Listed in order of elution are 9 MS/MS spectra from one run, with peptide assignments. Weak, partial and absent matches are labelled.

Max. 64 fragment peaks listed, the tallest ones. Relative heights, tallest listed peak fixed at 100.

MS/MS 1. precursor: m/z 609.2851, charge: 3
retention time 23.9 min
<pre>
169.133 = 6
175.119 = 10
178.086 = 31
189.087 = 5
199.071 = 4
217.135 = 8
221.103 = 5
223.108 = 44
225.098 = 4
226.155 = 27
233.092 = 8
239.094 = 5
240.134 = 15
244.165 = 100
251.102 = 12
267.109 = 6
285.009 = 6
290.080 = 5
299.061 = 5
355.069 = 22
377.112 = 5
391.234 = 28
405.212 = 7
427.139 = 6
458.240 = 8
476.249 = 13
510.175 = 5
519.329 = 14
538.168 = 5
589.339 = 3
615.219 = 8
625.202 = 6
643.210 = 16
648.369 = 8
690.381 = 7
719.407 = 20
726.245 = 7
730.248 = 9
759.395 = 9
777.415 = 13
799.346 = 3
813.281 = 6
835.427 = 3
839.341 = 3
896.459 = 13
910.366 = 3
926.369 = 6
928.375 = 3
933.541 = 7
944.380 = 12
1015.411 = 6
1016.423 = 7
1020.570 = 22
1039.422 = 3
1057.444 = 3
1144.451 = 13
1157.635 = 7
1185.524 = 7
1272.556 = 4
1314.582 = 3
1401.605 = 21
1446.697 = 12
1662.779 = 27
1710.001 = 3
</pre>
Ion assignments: y2 +PK (244.165) | y3 +F (391.234) | y4 +K (519.329) | y5 +E (648.369) | y6 +A (719.407) | y8 +TL (933.541) | y9 +S (1020.570) | y10 +H (1157.635) | y12 +C(+57.02)E (1446.697) | y14 +SE (1662.779) | b2 +YS (251.102) | y2-18 (226.155) | b2-18 (233.092) | a2 (223.108) | int(ST) (189.087) | int(HS) (225.098) | int(EH) (267.109) | int(EC(+57.02)) (290.080) | int(SEC(+57.02)) (377.112) | int(EKF) (405.212) | int(C(+57.02)EH) (427.139) | int(AEKF) (476.249)
Likeliest peptide: YSEC(+57.02)EHSTLAEKFPK
Conf.: very high
Close rivals: -
Cleavages seen: 11 of 14
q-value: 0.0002

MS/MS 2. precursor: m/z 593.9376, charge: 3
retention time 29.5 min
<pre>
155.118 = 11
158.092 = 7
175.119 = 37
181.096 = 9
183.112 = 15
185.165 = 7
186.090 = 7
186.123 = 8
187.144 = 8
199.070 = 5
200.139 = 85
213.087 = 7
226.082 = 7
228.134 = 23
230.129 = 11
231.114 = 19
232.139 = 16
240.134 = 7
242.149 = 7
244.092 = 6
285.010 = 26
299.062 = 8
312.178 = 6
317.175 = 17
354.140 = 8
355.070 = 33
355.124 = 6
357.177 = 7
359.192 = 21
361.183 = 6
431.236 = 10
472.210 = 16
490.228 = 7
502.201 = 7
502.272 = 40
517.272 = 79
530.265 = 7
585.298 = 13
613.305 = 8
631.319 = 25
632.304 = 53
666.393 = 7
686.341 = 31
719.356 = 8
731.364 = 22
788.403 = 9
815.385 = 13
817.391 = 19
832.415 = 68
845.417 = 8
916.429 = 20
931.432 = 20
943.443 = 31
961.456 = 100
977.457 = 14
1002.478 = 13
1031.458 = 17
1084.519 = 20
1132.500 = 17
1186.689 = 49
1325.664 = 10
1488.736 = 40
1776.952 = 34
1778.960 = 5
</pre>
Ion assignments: y1 +R (175.119) | y2 +H (312.178) | y3 +C(+57.02) (472.210) | y4 +L (585.298) | y5 +T (686.341) | y6 +E (815.385) | y7 +T (916.429) | y8 +D (1031.458) | y9 +T (1132.500) | b2 +IQ (242.149) | y1-17 (158.092)
Likeliest peptide: IQENYTDTETLC(+57.02)HR
Conf.: high
Close rivals: -
Cleavages seen: 10 of 13
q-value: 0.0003
Likely also present: NIETVDGVEGR [z=2] - b2 (228.134) | y2 (232.139) | b3 (357.177) | y3 (361.183) | y5 (517.272) | y6 (632.304) | y7 (731.364) | y8 (832.415) | y9 (961.456)

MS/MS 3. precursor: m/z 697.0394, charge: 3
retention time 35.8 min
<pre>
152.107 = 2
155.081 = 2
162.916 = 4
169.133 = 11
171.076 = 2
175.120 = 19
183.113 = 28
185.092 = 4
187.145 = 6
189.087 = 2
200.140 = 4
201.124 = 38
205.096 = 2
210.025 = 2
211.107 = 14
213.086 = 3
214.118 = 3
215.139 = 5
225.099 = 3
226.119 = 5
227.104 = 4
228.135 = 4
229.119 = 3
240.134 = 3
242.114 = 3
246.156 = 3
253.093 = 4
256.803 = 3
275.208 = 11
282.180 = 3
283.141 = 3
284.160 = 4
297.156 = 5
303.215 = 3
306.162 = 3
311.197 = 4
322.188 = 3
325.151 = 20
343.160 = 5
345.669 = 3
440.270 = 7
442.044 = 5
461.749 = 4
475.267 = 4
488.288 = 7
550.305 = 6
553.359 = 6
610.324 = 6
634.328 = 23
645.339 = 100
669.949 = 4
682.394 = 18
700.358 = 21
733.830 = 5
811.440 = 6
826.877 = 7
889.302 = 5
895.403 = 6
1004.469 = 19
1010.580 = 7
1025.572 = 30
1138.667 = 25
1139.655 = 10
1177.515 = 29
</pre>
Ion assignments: y2 +RK (303.215) | y3 +H (440.270) | y4 +L (553.359) | y5 +E (682.394) | y6 +E (811.440) | y8 +TL (1025.572) | y9 +L (1138.667) | b2 +EV (229.119) | b3 +N (343.160) | b2-18 (211.107) | b3-18 (325.151) | a2 (201.124)
Likeliest peptide: EVNLDDHKLTLEELHRK
Conf.: very high
Close rivals: -
Cleavages seen: 9 of 16
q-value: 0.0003

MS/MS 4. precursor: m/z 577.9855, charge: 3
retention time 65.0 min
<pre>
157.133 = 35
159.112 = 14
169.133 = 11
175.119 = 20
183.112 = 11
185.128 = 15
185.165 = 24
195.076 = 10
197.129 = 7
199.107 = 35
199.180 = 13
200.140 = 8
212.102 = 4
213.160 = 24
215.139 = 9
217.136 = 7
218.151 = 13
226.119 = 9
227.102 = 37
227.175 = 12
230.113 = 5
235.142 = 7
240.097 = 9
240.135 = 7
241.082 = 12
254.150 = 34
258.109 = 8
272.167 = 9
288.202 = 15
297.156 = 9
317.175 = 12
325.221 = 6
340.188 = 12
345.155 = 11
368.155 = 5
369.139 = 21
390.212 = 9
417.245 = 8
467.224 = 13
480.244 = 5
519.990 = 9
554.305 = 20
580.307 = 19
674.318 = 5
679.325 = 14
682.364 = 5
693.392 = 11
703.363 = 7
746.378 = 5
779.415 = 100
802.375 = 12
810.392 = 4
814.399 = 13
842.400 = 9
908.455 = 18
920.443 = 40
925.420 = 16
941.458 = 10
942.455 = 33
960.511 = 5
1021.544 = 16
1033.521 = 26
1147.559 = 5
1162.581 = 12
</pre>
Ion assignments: y1 +R (175.119) | y2 +L (288.202) | y3 +E (417.245) | y4 +H (554.305) | y5 +Q (682.364) | y6 +P (779.415) | y6^2 (390.212) | y7 +E (908.455) | y8 +L (1021.544) | b2 +QE (258.109) | b2-18 (240.097) | b2-17 (241.082) | b3-18 (368.155) | b3-17 (369.139) | b4-18 (467.224) | b5-18 (580.307) | b6-18 (693.392) | a2 (230.113) | int(LEP) (340.188)
Likeliest peptide: QEQVLLLEPQHELR
Conf.: very high
Close rivals: -
Cleavages seen: 9 of 13
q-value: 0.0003

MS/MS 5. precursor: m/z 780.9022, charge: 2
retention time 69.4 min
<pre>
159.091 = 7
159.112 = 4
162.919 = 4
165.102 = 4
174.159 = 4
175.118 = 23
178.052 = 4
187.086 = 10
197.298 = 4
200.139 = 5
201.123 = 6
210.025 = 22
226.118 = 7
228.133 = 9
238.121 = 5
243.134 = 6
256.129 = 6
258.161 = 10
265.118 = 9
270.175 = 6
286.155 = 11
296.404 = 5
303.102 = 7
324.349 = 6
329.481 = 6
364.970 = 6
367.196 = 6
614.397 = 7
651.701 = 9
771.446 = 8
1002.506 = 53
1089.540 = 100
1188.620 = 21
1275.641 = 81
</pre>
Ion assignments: y1 +R (175.118) | y5 (614.397) | y9 (1002.506) | y10 +S (1089.540) | y11 +V (1188.620) | y12 +S (1275.641) | b2 +VW (286.155) | a2 (258.161) | int(VQ-28) (200.139) | int(VQ) (228.133) | W immonium (159.091)
Likeliest peptide: VWSVSGGNC(+57.02)VQVIR
Conf.: high
Close rivals: -
Cleavages seen: 6 of 13
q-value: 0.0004

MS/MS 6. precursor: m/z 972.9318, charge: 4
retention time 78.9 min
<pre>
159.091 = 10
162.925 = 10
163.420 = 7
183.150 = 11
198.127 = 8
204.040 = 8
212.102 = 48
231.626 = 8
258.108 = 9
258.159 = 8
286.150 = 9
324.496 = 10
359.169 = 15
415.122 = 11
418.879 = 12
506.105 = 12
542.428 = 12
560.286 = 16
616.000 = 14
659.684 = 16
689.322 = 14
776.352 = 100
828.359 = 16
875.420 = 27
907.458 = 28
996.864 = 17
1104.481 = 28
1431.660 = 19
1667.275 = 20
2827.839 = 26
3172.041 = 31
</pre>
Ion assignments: y4 (560.286) | y5 +E (689.322) | y6 +S (776.352) | y7 +V (875.420) | y9 +ND (1104.481) | b9 (907.458) | y2-17 (286.150) | b5-18^2 (231.626) | int(PN) (212.102) | int(EQ) (258.108) | int(PNF) (359.169) | W immonium (159.091)
Likeliest peptide: SVVGHDVNVKVESEGDDWETDPNFENDVSEQEQR
Conf.: low
Close rivals: -

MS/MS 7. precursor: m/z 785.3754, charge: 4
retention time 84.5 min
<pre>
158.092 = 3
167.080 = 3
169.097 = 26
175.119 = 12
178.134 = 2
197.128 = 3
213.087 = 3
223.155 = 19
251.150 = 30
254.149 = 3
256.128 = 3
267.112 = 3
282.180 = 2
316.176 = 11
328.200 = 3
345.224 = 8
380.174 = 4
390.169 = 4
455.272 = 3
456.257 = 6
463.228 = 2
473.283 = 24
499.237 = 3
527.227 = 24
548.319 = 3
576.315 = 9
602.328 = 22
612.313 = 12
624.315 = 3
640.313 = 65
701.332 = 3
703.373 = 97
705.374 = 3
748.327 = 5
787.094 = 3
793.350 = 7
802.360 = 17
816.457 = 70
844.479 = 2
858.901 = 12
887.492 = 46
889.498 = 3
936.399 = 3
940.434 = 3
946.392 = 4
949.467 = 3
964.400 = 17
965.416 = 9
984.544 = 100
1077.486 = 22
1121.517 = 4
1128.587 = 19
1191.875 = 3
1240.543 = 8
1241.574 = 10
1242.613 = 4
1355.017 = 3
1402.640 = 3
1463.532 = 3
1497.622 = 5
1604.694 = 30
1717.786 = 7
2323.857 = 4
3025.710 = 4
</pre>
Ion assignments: y1 +R (175.119) | y3 +GL (345.224) | y4 +Q (473.283) | y5 +E (602.328) | y6 +T (703.373) | y7 +I (816.457) | b2 +HL (251.150) | b5 +MEI (624.315) | y1-17 (158.092) | y3-17 (328.200) | y4-18 (455.272) | y4-17 (456.257) | y17-17^2 (940.434) | a2 (223.155)
Likeliest peptide: HLMEIPPDATHESEIYMGSPSITEQGLR
Conf.: high
Close rivals: -
Cleavages seen: 8 of 27
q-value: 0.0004

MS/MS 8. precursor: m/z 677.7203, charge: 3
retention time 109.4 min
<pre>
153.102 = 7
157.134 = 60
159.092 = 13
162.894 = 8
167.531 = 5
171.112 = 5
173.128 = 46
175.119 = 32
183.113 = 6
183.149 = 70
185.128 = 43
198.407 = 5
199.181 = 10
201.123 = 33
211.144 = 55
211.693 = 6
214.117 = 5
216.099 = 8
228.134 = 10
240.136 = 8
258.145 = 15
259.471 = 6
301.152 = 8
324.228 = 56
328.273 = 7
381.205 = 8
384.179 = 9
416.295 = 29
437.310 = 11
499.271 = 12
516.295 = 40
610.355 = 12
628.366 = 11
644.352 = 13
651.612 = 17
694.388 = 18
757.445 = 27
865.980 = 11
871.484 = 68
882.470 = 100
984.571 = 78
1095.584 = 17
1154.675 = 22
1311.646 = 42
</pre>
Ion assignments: y1 +R (175.119) | y3 +KI (416.295) | y5 +YD (694.388) | y7 +ST (882.470) | y9 +NV (1095.584) | y11 +DT (1311.646) | b2 +AI (185.128) | y15-17^2 (865.980) | a2 (157.134) | int(NVS) (301.152) | int(PIL) (324.228) | int(PILL) (437.310)
Likeliest peptide: AIVPILLDTNVSTYDKIR
Conf.: high
Close rivals: -
Cleavages seen: 7 of 17
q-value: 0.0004

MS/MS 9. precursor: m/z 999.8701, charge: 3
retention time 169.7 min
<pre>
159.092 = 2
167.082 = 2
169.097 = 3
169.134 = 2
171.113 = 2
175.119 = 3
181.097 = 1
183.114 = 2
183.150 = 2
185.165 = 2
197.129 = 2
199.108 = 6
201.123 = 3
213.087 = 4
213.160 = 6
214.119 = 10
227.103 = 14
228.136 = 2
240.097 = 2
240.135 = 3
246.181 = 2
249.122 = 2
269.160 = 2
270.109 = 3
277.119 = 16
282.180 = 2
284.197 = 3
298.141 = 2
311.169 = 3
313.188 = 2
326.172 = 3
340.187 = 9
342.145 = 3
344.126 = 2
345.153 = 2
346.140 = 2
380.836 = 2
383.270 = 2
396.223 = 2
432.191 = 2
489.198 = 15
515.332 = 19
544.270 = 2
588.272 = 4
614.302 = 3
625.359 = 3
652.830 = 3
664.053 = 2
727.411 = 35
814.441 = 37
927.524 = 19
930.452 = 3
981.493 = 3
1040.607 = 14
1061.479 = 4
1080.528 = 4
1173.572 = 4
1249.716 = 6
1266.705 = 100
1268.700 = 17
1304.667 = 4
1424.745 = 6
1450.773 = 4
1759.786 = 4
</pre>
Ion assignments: y1 +R (175.119) | y4 +LVQ (515.332) | y6 +PD (727.411) | y7 +S (814.441) | y8 +L (927.524) | y9 +L (1040.607) | y11 +PE (1266.705) | b3 +AAA (214.119) | b5 +MS (432.191) | b13 (1304.667) | b7-18 (614.302) | b12-18 (1173.572) | int(AP) (169.097) | int(VA) (171.113) | int(SL-18) (183.114) | int(LV-28) (185.165) | int(PE-28) (199.108) | int(SL) (201.123) | int(PD) (213.087) | int(LV) (213.160) | int(PE) (227.103) | int(VQ) (228.136) | int(APE) (298.141) | int(PDL) (326.172) | int(PEL) (340.187) | int(MDV) (346.140)
Likeliest peptide: AAAMSSLMDVTLLVVASAPELLSPDLVQR
Conf.: high
Close rivals: -
Cleavages seen: 10 of 28
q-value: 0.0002

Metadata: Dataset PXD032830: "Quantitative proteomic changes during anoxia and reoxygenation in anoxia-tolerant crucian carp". Tissue lysis, acetone precipitation, reduction and alkylation, trypsin digestion, ZipTip C18 cleanup; nano-LC on a 50 cm PepMap C18 column with a Q Exactive, data-dependent top-10 HCD, label-free quantification. The enzyme used for digestion was trypsin. Acquisition was done on Q Exactive.